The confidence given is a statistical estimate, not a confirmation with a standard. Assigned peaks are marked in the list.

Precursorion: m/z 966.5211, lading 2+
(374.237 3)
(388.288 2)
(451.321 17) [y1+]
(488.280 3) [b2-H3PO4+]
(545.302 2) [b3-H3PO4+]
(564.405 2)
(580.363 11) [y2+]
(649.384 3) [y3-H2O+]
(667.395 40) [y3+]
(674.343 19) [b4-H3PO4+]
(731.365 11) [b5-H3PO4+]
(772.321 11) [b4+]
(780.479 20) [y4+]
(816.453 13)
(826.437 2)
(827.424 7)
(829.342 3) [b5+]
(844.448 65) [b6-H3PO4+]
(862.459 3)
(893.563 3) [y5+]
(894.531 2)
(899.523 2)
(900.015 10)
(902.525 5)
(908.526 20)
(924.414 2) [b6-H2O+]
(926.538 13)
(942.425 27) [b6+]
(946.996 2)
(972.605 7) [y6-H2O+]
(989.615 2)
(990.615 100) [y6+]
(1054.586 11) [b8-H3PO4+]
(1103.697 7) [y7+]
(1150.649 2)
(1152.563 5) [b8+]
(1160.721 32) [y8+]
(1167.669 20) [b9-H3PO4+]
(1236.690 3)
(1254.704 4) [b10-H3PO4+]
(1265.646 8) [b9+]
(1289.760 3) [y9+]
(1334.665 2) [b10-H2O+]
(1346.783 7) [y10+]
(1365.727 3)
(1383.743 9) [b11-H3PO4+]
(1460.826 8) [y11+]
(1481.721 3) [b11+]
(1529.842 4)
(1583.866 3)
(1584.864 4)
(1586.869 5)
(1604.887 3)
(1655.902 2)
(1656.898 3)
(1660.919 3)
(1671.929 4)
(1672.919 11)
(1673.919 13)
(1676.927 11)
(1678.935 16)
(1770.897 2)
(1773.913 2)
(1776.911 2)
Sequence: [TMTpro]-S[Phospho]NGEGLPLLSEK[TMTpro]
Estimated probability: 99%
PTMs: a TMTpro tag on the N-terminus, phosphorylation on S1 and a TMTpro tag on K12 | Elemental formula: C69[13C]14H141N16[15N]4O29P | Mass error: +0.7 ppm | Matched intensity: 71% | Source protein: Folate transporter 2 (PF3D7_1116500, Q8IIK1) | Residues: 21-32 | Organism: Plasmodium falciparum

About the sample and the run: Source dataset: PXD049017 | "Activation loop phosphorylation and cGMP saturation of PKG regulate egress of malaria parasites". The analysed material came from Plasmodium falciparum 3D7. Experimental condition: strain: 3D7; material: schizonts; treatment: compound 2 for 2 h then washout for 15 min; extract: phosphopeptides (SMOAC TiO2 and Fe-NTA), high pH reversed-phase fraction; tmt mix: PKG-GFP control, pkg T695A and pkg T695E lines (rapamycin treated), 3 biological x 2 technical replicates; fraction: 4. Protease for the digest: trypsin. Setup: Orbitrap Eclipse, CID.